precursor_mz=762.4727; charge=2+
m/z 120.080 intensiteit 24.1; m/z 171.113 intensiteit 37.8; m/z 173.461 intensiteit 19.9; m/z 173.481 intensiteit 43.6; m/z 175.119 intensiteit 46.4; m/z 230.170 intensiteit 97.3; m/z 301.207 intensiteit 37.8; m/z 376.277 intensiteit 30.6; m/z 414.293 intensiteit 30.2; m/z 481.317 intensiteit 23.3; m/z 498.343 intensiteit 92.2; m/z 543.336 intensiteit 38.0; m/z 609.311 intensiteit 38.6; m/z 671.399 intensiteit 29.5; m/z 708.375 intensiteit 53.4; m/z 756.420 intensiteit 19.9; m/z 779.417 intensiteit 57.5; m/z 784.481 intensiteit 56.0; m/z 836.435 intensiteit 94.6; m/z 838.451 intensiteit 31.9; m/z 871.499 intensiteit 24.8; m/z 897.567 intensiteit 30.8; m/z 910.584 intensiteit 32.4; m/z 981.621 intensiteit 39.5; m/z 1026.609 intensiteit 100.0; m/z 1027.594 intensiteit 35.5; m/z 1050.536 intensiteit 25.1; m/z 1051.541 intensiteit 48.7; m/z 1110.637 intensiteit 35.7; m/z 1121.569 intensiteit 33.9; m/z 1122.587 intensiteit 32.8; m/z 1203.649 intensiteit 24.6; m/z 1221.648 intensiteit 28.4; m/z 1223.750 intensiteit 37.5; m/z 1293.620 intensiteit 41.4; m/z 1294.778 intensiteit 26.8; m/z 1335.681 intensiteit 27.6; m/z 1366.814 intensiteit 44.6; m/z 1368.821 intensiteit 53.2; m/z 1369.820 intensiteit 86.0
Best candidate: (+229.16)-ALEAGILEPLLR (99%)
PTMs: a TMT 6/10/11-plex tag on the N-terminus | Molecular formula: C67[13C]4H123N16[15N]O19 | Error: +1.5 ppm | Cleavages seen: 9 of 11 | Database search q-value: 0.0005 | Organism: Chlamydomonas reinhardtii | Neutral mass: 1522.931 Da
Assigned peaks:
mz,ion
175.119,y1
230.170,cleaved tag
301.207,b1
414.293,b2
481.317,y4-17
498.343,y4
543.336,b3
671.399,b5
784.481,b6
897.567,b7
910.584,y8
981.621,y9
1026.609,b8
1110.637,y10
1223.750,y11

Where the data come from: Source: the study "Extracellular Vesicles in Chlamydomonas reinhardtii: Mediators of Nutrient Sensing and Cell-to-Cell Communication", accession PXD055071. Sample from Chlamydomonas reinhardtii. Experimental condition: material: extracellular vesicles from culture medium. The digest was prepared with trypsin. Fragmentation: HCD; instrument: Orbitrap Fusion.